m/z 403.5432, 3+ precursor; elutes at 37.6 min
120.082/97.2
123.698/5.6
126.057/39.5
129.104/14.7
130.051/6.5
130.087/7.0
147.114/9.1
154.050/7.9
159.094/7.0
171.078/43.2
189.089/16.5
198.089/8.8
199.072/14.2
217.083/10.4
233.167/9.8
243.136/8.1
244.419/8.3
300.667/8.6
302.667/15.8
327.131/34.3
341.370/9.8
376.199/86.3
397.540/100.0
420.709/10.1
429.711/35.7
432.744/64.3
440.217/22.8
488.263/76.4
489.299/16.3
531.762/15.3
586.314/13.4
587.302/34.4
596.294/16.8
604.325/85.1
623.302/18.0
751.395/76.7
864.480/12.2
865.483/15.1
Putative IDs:
* QSELFDRWK, probability 99%
Modified residues: none | Molecular formula: C55H81N15O16 | Precursor mass error: +7.6 ppm | Matched intensity: 82% | Backbone bonds with an ion: 5 of 8 | Protein: Alpha-2,8-sialyltransferase 8E (ST8SIA5, O15466) | Taxon: Homo sapiens | Precursor neutral mass: 1207.608 Da | Residues whose order the peaks leave open: Q1-E3, R7-W8
Fragment ions:
397.540	parent-H2O(3+)
120.082	imm. F
376.199	y(5)(2+)
604.325	y(4)
751.395	y(5)
488.263	y(7)-H2O(2+)
432.744	y(6)(2+)
429.711	b(7)-H2O(2+)
587.302	y(4)-NH3
327.131	b(3)-H2O
440.217	b(4)-H2O
189.089	internal-SE-CO
489.299	y(3)
302.667	y(4)(2+)
531.762	b(8)(2+)
129.104	y(1)-H2O
199.072	b(2)-NH3
586.314	y(4)-H2O
864.480	y(6)
217.083	internal-SE
147.114	y(1)
198.089	b(2)-H2O
243.136	internal-EL
130.087	y(1)-NH3
159.094	imm. W

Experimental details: The sample originates from Homo sapiens. The digest was prepared with trypsin. Fragmentation by HCD.